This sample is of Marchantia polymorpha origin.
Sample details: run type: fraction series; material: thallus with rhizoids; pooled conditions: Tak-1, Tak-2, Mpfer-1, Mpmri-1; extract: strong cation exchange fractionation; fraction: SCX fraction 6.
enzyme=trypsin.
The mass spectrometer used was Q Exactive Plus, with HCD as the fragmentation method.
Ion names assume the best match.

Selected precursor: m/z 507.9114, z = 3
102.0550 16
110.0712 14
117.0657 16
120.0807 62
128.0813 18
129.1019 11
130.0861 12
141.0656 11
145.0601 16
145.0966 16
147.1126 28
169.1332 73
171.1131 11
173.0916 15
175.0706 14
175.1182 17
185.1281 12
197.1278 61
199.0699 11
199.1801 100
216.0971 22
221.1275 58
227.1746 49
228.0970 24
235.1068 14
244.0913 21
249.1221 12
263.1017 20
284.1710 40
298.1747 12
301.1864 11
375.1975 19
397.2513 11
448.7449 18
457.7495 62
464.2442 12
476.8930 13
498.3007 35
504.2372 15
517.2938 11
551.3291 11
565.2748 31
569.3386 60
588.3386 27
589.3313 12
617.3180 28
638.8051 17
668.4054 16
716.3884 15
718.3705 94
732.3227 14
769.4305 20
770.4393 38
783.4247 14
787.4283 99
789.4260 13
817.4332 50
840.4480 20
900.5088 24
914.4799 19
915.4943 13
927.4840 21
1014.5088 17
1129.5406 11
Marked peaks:
* 147.1126 = y1
* 284.1710 = y2
* 397.2513 = y3
* 498.3007 = y4
* 569.3386 = y5
* 668.4054 = y6
* 783.4247 = y7
* 840.4480 = y8
* 927.4840 = y9
* 464.2442 = y9++
* 1014.5088 = y10
* 1129.5406 = y11
* 565.2748 = y11++
* 638.8051 = y12++
* 145.0601 = b2
* 129.1019 = y1-H2O
* 130.0861 = y1-NH3
* 551.3291 = y5-H2O
* 228.0970 = b3-H2O
* 117.0657 = a2
* 110.0712 = immonium H
* 120.0807 = immonium F
Possible identities: {"GSTFDSSGDVATLHK": 0.99}
PTMs: none
Molecular formula: C64H100N18O25
Intensity explained: 29%
Bond coverage: 13 of 14
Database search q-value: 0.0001